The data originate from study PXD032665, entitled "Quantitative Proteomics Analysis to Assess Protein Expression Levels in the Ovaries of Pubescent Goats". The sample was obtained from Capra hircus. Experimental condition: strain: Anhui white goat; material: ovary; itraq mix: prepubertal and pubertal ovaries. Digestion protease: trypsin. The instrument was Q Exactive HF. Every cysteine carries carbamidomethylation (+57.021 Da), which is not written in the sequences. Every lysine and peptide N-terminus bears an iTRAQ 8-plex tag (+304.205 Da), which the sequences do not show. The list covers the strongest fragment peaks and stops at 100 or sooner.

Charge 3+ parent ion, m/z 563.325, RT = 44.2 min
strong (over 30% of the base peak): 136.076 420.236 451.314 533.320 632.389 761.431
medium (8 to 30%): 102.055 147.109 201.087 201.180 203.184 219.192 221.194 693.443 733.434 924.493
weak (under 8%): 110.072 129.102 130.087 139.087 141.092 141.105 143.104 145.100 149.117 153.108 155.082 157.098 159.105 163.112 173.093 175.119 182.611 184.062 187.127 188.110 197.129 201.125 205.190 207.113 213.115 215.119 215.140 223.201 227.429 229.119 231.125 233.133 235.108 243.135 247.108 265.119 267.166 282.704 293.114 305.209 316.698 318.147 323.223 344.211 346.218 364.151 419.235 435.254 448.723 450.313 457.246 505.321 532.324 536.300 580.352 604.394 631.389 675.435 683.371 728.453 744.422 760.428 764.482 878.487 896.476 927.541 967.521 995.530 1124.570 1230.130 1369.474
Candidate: DIVEYAELK
Confidence in the match: 99%
Monoisotopic mass: 1686.9654 Da | Matched intensity: 73% | Backbone bonds with an ion: 8 of 8 | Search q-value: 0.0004
Interpreted peaks: 102.055 immonium E; 136.076 immonium Y; 173.093 int AE-CO; 201.087 int AE; 207.113 int YA-CO; 215.140 int EL-CO; 229.119 int VE; 235.108 int YA; 243.135 int EL; 265.119 int EY-CO; 282.704 y2²⁺; 293.114 int EY; 305.209 tag ion; 364.151 int EYA; 420.236 b1; 451.314 y1; 505.321 a2; 533.320 b2; 604.394 a3; 632.389 b3; 675.435 y3-H2O; 693.443 y3; 733.434 a4; 761.431 b4; 764.482 y4; 924.493 b5; 927.541 y5; 995.530 b6; 1124.570 b7